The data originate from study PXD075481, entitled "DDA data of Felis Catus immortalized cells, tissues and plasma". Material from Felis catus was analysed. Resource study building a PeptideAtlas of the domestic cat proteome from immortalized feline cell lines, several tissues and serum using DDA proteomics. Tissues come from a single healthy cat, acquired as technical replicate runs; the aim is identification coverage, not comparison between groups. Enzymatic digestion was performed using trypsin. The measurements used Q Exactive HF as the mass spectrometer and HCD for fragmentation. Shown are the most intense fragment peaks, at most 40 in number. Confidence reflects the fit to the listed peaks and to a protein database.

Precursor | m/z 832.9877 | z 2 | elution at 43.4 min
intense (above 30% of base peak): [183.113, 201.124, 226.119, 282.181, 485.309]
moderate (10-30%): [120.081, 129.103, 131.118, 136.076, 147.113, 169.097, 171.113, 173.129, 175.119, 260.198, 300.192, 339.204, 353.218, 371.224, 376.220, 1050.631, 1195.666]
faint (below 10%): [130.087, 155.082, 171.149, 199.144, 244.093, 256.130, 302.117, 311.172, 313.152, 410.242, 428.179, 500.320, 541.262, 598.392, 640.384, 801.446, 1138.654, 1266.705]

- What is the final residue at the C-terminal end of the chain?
  Lysine, K.

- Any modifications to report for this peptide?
  Nope.

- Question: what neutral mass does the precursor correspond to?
  The neutral mass is 1663.961 Da, from (m/z − 1.00728) × 2.

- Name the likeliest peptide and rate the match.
  * VTVVAGPSQDIIPQLK	near certain, 99%

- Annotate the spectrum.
  - 129.103: y1-H2O
- 130.087: y1-NH3
- 147.113: y1
- 155.082: internal GP
- 171.113: internal VA
- 171.149: internal VV-CO
- 173.129: a2
- 183.113: b2-H2O
- 199.144: internal VV
- 201.124: b2
- 226.119: internal PQ
- 244.093: internal QD
- 260.198: y2
- 282.181: b3-H2O
- 300.192: b3
- 313.152: internal PSQ
- 339.204: internal IPQ
- 428.179: internal PSQD
- 485.309: y4
- 541.262: internal PSQDI
- 598.392: y5
- 1138.654: y10
- 1195.666: y11
- 1266.705: y12

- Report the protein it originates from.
  catechol O-methyltransferase (COMT, A0ABI7ZGY3), residues 159 to 174.

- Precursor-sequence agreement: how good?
  The theoretical value, m/z 832.9827, yields a relative error of +6.0 ppm.

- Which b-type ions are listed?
  b2 and b3.

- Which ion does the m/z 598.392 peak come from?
  At m/z 598.392: y5, corresponding to the last 5 residues (IPQLK), charge 1+.